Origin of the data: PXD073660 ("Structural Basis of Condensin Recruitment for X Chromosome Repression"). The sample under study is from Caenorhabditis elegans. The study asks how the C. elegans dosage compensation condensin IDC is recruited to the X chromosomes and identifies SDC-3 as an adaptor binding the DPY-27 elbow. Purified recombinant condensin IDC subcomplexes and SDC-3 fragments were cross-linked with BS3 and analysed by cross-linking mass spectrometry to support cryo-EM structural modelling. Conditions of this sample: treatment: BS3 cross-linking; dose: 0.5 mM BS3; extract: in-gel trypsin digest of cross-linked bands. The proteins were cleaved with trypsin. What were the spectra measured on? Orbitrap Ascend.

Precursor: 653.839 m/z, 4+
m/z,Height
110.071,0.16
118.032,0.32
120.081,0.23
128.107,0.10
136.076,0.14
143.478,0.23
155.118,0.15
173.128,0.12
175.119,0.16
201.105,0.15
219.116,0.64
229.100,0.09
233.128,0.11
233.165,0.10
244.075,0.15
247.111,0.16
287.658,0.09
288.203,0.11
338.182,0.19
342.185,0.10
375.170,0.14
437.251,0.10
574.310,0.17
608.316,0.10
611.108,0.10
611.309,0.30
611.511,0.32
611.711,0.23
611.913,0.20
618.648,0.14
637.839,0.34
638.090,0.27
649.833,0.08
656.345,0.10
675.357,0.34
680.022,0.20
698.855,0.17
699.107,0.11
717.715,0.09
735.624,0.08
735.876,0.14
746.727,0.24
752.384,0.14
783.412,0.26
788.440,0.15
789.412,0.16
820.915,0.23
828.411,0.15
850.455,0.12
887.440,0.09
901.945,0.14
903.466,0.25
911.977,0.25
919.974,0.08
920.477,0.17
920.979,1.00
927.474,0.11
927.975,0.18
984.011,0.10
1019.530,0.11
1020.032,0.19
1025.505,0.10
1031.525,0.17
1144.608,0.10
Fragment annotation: 219.116 a2+ | 675.357 y5+ | 637.839 precursor-CH4SO++++ | 638.090 precursor-CH4SO++++ isotope | 903.466 y7+ | 746.727 y19+++ | 820.915 y13++ | 680.022 y17+++ | 338.182 y2+ | 1020.032 y17++ isotope | 927.975 y15++ isotope | 1031.525 y8+ | 574.310 y4+ | 175.119 y1+ | 247.111 b2+ | 110.071 immonium H | 789.412 y20+++ | 788.440 y6+ | 752.384 y12++ | 375.170 b3+ | 618.648 y15+++ | 136.076 immonium Y | 927.474 y15++ | 1019.530 y17++ | 984.011 y16++ | 1144.608 y9+ | 437.251 y3+ | 656.345 y16+++ | 717.715 y18+++ | 287.658 y4++ | 229.100 b2-H2O+
Peptide matches:
#1 M(+15.99)VQSLAINVHDLMLQDITHVYR | confident
Elemental formula: C114H186N32O34S2 | Monoisotopic mass: 2611.3251 Da | Matched intensity: 48% | Bonds covered: 17 of 21 | Neutral mass: 2611.327 Da | Specificity: one end was not made by the enzyme | Stretches of unproven order: M1-V2, N8-V9, D11-M13